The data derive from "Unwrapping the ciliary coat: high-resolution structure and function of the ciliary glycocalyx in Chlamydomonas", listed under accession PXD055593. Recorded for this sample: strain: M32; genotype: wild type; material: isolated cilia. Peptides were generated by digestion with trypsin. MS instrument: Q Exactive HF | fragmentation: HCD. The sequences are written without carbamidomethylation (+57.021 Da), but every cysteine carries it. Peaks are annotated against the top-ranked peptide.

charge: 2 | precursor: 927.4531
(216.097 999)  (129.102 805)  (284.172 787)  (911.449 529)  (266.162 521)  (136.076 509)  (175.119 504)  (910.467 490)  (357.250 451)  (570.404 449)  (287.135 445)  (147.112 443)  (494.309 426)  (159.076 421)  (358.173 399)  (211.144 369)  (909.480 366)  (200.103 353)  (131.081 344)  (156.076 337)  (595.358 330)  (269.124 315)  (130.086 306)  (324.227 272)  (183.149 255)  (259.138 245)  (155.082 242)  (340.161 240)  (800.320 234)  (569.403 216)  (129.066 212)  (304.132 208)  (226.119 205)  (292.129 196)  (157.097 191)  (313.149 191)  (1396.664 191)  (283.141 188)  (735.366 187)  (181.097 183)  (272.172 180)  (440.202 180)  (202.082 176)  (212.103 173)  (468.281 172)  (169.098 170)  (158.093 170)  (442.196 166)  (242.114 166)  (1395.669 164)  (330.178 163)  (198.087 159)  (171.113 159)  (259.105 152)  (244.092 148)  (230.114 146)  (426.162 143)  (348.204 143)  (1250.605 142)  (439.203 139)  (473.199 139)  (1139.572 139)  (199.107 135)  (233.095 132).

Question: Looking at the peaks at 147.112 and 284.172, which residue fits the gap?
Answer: The difference is 137.060, which corresponds to histidine (H), residue mass 137.059.

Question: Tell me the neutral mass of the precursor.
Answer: 1852.892 Da, which is the difference m/z − 1.00728 multiplied by 2.

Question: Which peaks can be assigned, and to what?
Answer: 147.112 y1 +K, 284.172 y2 +H, 494.309 y4 +PL, 595.358 y5 +T, 1139.572 y10, 159.076 b2 +SA, 216.097 b3 +G, 287.135 b4 +A, 358.173 b5 +A, 129.102 y1-H2O, 130.086 y1-NH3, 266.162 y2-H2O, 1250.605 y11-NH3, 198.087 b3-H2O, 269.124 b4-H2O, 340.161 b5-H2O, 131.081 a2, 259.138 a4, 330.178 a5, 200.103 internal-AGA, 212.103 internal-ATG-H2O, 230.114 internal-ATG, 348.204 internal-PLH

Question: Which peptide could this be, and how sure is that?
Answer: SAGAATGAQDKEGDTPLHK (99%)